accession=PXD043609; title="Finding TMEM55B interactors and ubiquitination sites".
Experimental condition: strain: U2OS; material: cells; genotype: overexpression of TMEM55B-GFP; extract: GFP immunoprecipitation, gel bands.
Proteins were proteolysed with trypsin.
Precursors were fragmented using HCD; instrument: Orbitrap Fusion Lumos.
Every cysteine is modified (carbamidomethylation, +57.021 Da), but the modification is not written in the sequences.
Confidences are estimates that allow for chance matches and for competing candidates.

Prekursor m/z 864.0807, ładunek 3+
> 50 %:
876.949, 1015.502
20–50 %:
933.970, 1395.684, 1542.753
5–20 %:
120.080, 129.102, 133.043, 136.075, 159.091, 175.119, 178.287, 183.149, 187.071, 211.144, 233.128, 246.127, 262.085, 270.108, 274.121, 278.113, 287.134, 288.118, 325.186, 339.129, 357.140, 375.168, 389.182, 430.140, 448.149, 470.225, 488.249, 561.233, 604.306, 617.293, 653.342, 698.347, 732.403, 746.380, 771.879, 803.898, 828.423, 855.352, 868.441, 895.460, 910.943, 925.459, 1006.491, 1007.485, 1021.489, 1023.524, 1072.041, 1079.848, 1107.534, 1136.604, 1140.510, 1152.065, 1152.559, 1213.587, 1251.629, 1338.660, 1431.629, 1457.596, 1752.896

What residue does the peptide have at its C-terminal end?
Lysine, written K.

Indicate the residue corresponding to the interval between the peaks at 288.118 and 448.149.
Gap: 160.031 | Match: cysteine (C) with carbamidomethylation | Residue mass: 160.031

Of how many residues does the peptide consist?
22 residues in total.

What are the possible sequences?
{"ADTCIYNPLFGSDLQYTNRVDK": 0.99}

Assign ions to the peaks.
  732.403 y6+
  895.460 y7+
  1023.524 y8+
  1136.604 y9+
  1251.629 y10+
  1338.660 y11+
  1395.684 y12+
  698.347 y12++
  1542.753 y13+
  771.879 y13++
  828.423 y14++
  1752.896 y15+
  876.949 y15++
  933.970 y16++
  1015.502 y17++
  1072.041 y18++
  1152.065 y19++
  187.071 b2+
  288.118 b3+
  448.149 b4+
  561.233 b5+
  129.102 y1-H2O+
  1006.491 y8-NH3+
  868.441 y15-NH3++
  925.459 y16-NH3++
  270.108 b3-H2O+
  430.140 b4-H2O+
  183.149 internal PL-CO
  211.144 internal PL
  246.127 internal CI-CO
  262.085 internal TC
  274.121 internal CI
  278.113 internal YN
  325.186 internal NPL
  375.168 internal TCI
  488.249 internal IYNP
  617.293 internal PLFGSD
  120.080 imm(F)
  133.043 imm(C(cam))
  136.075 imm(Y)

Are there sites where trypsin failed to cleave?
1 altogether: after R19.

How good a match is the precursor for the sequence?
Referenced to the computed m/z of 864.0796, the error is +1.3 ppm.

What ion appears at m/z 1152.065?
m/z 1152.065 is assigned as y19++, that is, the last 19 residues (CIYNPLFGSDLQYTNRVDK), charge 2+.

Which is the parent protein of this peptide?
Krev interaction trapped protein 1 (KRIT1, O00522), residues 225 to 246.